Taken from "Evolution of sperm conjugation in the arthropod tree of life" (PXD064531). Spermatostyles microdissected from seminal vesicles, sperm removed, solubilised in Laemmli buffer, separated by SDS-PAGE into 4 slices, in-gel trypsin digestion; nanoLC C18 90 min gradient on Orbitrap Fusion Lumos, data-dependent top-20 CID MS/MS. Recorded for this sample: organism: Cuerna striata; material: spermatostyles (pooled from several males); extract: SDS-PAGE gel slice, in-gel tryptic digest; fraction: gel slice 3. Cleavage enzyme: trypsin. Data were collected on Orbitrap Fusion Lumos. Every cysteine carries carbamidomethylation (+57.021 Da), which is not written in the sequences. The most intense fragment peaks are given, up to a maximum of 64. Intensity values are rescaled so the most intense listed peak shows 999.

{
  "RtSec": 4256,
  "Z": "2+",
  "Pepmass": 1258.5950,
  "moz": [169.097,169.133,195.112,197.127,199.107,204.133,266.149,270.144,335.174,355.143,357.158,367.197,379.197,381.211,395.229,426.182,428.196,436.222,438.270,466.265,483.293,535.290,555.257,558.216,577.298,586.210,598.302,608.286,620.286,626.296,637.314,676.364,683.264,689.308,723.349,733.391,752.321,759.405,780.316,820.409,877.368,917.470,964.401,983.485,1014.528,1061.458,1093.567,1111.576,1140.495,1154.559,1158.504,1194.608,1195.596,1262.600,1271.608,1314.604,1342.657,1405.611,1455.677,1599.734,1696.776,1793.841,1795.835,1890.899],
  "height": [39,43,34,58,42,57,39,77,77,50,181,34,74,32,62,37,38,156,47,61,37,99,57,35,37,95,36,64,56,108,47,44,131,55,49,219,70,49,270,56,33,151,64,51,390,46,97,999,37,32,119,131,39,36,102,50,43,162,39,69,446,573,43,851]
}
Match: APTPVCPPPPCACPPPSPTVTMGK
P(correct): 99%
Other candidates: n/a
Formula: C109H174N28O32S4; Precursor mass error: +0.9 ppm; Matched intensity: 81%; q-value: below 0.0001; Protein match: MICOS complex subunit MIC13 (g.11060, A0A1B6GB62); Residues: 69-92
Interpreted peaks:
169.097	b2
169.133	internal PV-CO
195.112	internal PP
197.127	internal PV
199.107	internal PT
204.133	y2
270.144	b3
335.174	y3
355.143	internal CPP
357.158	internal PVC
367.197	b4
379.197	internal PPPS
395.229	internal PTPV
426.182	internal PPCA
436.222	y4
438.270	a5
466.265	b5
535.290	y5
555.257	internal PTPVC
577.298	internal PPPSPT
586.210	internal PPCAC
598.302	a6
608.286	b6-H2O
620.286	internal PPPPCA
626.296	b6
683.264	internal PPPCAC
723.349	b7
733.391	y7
820.409	b8
917.470	b9
1014.528	y10
1093.567	y11-H2O
1111.576	y11
1271.608	y12
1342.657	y13
1405.611	b13
1599.734	b15
1696.776	b16
1793.841	y17
1890.899	y18